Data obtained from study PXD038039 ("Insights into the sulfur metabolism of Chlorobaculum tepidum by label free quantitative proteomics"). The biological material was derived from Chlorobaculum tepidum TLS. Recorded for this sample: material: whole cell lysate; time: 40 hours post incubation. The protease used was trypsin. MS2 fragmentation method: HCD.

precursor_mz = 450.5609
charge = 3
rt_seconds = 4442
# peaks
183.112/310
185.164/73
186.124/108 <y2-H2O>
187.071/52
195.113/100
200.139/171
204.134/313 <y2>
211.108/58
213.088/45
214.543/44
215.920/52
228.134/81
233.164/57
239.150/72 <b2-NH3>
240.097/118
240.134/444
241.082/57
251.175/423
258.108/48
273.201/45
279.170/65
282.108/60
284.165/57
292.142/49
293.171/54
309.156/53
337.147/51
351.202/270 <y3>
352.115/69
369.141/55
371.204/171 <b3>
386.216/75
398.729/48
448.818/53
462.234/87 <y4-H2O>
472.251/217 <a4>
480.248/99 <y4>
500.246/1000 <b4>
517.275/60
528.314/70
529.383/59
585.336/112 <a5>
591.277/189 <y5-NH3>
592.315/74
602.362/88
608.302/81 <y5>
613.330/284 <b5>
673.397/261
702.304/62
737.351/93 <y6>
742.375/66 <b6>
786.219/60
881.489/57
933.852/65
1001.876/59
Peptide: VRDEIEQEFGK
Assignment confidence: high, 99%
Not ruled out: none
Modifications: none
Calculated monoisotopic mass: 1348.6623 Da
Mass error: -1.1 ppm
Explained intensity: 46%
Cleavages seen: 7 of 10
Taxon: Chlorobaculum tepidum
Precursor neutral mass: 1348.661 Da
Order not fixed by the main ion series: V1-D3, G10-K11